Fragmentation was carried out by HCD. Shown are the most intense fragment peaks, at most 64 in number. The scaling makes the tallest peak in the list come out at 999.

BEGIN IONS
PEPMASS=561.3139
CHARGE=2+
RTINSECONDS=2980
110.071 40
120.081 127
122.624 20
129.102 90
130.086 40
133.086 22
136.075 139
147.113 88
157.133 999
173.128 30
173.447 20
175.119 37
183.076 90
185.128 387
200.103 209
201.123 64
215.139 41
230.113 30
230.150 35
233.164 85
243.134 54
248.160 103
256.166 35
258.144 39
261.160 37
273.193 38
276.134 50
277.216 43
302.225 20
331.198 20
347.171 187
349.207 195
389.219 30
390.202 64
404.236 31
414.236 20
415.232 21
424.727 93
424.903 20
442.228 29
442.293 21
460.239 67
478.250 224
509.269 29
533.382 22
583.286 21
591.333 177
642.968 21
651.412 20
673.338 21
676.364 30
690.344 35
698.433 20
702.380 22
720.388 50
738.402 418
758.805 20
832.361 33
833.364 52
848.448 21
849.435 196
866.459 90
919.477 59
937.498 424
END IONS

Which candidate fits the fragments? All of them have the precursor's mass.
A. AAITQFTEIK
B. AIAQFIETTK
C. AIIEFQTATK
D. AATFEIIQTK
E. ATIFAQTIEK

Chosen: B (AIAQFIETTK).

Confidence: very high, 99%
Matched peaks:
147.113 → y1
248.160 → y2
349.207 → y3
478.250 → y4
591.333 → y5
738.402 → y6
866.459 → y7
937.498 → y8
185.128 → b2
256.166 → b3
129.102 → y1-H2O
130.086 → y1-NH3
230.150 → y2-H2O
331.198 → y3-H2O
460.239 → y4-H2O
720.388 → y6-H2O
848.448 → y7-H2O
849.435 → y7-NH3
424.727 → y7-H2O 2+
157.133 → a2
200.103 → internal AQ
215.139 → internal IE-CO
233.164 → internal FI-CO
243.134 → internal IE
261.160 → internal FI
276.134 → internal QF
347.171 → internal AQF
389.219 → internal QFI
390.202 → internal FIE
120.081 → Imm-F